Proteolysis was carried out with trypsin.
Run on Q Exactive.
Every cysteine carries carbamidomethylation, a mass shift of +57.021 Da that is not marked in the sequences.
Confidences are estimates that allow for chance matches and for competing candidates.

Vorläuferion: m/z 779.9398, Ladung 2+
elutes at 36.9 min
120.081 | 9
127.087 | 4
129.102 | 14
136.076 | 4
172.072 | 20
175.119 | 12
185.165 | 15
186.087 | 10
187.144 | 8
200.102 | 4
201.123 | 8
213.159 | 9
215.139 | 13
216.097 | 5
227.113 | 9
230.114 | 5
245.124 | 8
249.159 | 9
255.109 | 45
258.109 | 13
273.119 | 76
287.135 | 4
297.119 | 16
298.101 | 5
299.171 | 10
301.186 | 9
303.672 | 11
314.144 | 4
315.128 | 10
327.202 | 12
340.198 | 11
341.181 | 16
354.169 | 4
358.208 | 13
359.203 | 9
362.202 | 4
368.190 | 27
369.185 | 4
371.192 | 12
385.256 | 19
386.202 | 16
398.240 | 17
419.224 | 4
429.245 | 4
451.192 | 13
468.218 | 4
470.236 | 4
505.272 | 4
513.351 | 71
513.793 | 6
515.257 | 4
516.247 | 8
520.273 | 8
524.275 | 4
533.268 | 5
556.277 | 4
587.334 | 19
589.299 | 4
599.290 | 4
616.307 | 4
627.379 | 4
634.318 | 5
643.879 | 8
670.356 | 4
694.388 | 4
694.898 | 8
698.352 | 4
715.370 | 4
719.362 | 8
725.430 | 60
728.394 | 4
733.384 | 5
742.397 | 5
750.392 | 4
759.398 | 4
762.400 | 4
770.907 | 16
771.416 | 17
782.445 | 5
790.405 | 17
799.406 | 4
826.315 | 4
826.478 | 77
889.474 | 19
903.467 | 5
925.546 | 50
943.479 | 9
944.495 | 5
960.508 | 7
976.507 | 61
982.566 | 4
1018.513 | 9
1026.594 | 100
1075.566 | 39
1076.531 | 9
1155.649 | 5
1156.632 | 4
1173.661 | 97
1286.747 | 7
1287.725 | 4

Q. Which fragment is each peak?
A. y1 +R at 175.119; y3 +PL at 385.256; y4 +K at 513.351; y6 +PD at 725.430; y7 +T at 826.478; y8 +V at 925.546; y9 +T at 1026.594; y10 +F at 1173.661; y10++ at 587.334; y11 +L at 1286.747; y11++ at 643.879; b2 +GN at 172.072; b3 +T at 273.119; b4 +L at 386.202; b5 +F at 533.268; b6 +T at 634.318; b7 +V at 733.384; y10-H2O at 1155.649; y10-NH3 at 1156.632; b3-H2O at 255.109; b4-H2O at 368.190; b5-H2O at 515.257; b5-NH3 at 516.247; b6-H2O at 616.307; b7-H2O at 715.370; a3 at 245.124; a4 at 358.208; precursor-NH3++ at 771.416; TL-CO internal at 187.144; TV internal at 201.123; TL internal at 215.139; NT internal at 216.097; PDK internal at 341.181; F immonium at 120.081

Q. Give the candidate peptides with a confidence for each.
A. GNTLFTVTPDKPLR (very high)

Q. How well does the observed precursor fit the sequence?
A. Theory gives m/z 779.9330; the error is then +8.7 ppm.

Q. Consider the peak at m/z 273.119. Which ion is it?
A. The identity of the m/z 273.119 peak is b3: the first 3 residues (GNT), charge 1+.

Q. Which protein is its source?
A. CBS domain-containing protein (WT26_10585, A0A1B4PR46, Burkholderia cepacia), residues 11 to 24; number of other genes with the same peptide: 5.

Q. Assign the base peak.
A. Identity of m/z 1026.594: y9 - the last 9 residues (TVTPDKPLR), charge 1+.